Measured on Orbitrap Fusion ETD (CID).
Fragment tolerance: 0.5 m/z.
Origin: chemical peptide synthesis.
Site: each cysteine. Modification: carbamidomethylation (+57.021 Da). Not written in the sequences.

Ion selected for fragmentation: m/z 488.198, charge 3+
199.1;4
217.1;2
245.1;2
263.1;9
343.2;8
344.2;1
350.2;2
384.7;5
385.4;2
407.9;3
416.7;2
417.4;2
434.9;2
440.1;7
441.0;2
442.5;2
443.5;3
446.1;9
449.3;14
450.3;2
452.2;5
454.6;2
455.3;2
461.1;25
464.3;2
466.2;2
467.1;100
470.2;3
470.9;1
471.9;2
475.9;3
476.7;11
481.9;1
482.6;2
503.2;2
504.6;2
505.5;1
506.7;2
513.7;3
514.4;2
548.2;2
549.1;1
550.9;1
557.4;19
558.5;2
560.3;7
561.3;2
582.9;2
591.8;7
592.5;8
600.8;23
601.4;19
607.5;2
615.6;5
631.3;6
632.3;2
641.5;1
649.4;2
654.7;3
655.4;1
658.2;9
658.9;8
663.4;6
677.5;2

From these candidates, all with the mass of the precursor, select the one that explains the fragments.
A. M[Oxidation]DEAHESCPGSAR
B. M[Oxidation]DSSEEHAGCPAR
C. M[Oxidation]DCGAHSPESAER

The answer is B.

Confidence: 99%
Matched peaks:
557.4 → y10^2
449.3 → y8^2
263.1 → b2
658.2 → y12^2
343.2 → y3
560.3 → y5
631.3 → y6
384.7 → y7^2
452.2 → b8^2
513.7 → y9^2
350.2 → b3
632.3 → y6+i
561.3 → y5+i